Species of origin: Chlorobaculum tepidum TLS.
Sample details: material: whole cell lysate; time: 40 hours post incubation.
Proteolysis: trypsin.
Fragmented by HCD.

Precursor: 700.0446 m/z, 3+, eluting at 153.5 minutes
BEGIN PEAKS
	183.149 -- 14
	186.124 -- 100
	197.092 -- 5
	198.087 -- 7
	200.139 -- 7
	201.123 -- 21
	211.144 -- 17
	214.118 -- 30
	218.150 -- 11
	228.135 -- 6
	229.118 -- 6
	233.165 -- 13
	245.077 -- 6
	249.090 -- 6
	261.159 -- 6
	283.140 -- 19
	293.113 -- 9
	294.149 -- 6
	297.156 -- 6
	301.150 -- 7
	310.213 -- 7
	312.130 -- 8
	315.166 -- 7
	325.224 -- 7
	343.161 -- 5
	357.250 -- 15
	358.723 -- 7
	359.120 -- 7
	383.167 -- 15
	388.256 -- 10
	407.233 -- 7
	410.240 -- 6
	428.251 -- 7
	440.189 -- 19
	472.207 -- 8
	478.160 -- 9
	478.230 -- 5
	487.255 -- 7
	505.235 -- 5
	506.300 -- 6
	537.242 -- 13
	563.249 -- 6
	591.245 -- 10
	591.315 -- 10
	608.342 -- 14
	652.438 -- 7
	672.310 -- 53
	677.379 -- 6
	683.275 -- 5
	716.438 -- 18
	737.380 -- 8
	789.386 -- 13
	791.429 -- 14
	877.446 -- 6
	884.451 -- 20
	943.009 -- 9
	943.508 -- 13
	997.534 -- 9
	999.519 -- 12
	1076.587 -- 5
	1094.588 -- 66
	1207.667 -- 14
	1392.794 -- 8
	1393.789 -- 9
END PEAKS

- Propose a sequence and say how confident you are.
  NVSLYEGKLPLFEGYGIAK - 99%

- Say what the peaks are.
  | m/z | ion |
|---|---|
| 183.149 | int. LP-CO |
| 186.124 | a2 |
| 197.092 | b2-NH3 |
| 200.139 | y2-H2O |
| 201.123 | y2-NH3 |
| 211.144 | int. LP |
| 214.118 | b2 |
| 218.150 | y2 |
| 233.165 | int. LF-CO |
| 261.159 | int. LF |
| 283.140 | b3-H2O |
| 293.113 | int. YE |
| 297.156 | int. EGK-H2O |
| 301.150 | b3 |
| 315.166 | int. EGK |
| 388.256 | y4 |
| 428.251 | int. EGKL |
| 478.230 | int. YEGK |
| 487.255 | int. PLFE |
| 591.315 | y6-NH3 |
| 608.342 | y6 |
| 737.380 | y7 |
| 884.451 | y8 |
| 943.009 | y17++ |
| 943.508 | y17++ isotope |
| 997.534 | y9 |
| 1094.588 | y10 |
| 1207.667 | y11 |
| 1392.794 | y13 |
| 1393.789 | y13 isotope |
Apparently also in the isolation window: M[Oxidation]TNDIFDISDNTPLVLM[Oxidation]K, charge 3, m/z 700.34; its peaks: b2 249.090, y2 294.149, y3 407.233, b4 478.160, y4 506.300, b5 591.245, y6 716.438